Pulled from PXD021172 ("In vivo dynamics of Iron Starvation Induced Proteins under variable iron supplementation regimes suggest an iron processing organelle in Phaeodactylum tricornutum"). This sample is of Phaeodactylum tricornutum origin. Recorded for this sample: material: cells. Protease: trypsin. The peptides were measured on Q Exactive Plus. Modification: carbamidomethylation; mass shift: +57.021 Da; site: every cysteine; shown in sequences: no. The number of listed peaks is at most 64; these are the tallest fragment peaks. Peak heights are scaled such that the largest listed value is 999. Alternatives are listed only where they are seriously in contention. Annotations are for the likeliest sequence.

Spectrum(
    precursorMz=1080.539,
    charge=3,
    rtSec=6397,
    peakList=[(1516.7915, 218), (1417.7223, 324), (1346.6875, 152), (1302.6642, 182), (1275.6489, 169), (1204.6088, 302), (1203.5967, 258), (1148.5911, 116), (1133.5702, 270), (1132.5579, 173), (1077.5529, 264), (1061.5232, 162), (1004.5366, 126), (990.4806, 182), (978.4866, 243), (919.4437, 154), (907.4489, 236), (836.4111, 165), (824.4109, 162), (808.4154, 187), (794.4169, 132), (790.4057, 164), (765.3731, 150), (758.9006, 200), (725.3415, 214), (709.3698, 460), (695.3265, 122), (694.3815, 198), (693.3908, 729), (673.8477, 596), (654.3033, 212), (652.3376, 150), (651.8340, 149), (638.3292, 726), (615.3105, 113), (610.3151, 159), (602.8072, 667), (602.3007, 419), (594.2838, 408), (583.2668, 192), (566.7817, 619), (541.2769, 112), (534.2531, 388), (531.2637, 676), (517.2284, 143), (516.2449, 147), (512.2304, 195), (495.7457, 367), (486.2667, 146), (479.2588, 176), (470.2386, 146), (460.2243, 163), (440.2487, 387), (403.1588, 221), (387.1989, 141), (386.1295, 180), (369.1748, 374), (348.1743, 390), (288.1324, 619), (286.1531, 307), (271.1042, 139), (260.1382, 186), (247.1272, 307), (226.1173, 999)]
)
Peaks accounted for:
247.1272 y2+ +DL
348.1743 y3+ +T
534.2531 y4+ +W
440.2487 b4+
693.3908 b7+ +PGV
808.4154 b8+ +D
1004.5366 b10+ +PV
1133.5702 b11+ +E
1204.6088 b12+ +A
1275.6489 b13+ +A
1346.6875 b14+ +A
1417.7223 b15+ +A
1516.7915 b16+ +V
516.2449 y4-H2O+
615.3105 y5-H2O+
790.4057 b8-H2O+
369.1748 int PGVD
387.1989 int WTV
403.1588 int WTD
479.2588 int PQPGV
486.2667 int WTVV
594.2838 int PQPGVD
Interpretation: ITPQPGVDPVEAAAAVAGESSTATWTVVWTDL
Reliability: high
Other candidates: none in contention
Mods: none; Molecular formula: C145H223N35O49; Monoisotopic mass: 3238.6034 Da; Matched intensity: 33%; Taxon: Phaeodactylum tricornutum; Peptide ends: one end was not made by the enzyme